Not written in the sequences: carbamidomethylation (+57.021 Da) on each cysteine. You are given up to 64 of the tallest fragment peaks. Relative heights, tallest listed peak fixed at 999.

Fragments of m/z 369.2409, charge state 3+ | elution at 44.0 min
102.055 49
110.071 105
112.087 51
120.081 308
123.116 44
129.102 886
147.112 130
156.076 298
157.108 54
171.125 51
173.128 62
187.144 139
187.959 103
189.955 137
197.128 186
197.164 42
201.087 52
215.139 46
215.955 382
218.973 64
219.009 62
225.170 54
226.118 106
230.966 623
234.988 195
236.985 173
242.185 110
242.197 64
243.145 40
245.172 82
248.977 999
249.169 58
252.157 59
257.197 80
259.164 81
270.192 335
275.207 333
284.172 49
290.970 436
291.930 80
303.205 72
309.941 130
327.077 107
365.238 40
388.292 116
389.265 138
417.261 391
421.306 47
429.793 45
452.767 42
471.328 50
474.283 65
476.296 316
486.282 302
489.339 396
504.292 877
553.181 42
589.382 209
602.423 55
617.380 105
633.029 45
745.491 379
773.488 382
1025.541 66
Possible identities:
* RLFSLTLKK (99%)
Calculated mass: 1104.7019 Da; Bonds covered: 7 of 8; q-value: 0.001; Protein: Phosphofurin acidic cluster sorting protein 1 (PACS1, Q6VY07); Position in protein: 119-127; Species: Homo sapiens; Measured neutral mass: 1104.701 Da; Order taken from the database: R1-L2
Peak labels: y1+ (147.11); y2+ (275.21); y3+ (388.29); y4+ (489.34); y4++ (245.17); y5+ (602.42); b2+ (270.19); b3+ (417.26); b4+ (504.29); b5+ (617.38); y1-H2O+ (129.10); y2-H2O+ (257.20); y4-H2O+ (471.33); b4-H2O+ (486.28); a2+ (242.20); a3+ (389.27); a4+ (476.30); a5+ (589.38); imm. R-NH3 (112.09); imm. F (120.08)

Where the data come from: Sample organism: Homo sapiens. Recorded for this sample: strain: Jurkat; material: cells; health: T-cell acute lymphoblastic leukemia; treatment: lysis with sodium deoxycholate; dose: 0.25% (w/v); extract: HLA class I immunoprecipitation (W6/32); fraction: pooled even fractions. Protease: none. Data were collected on Orbitrap Fusion Lumos.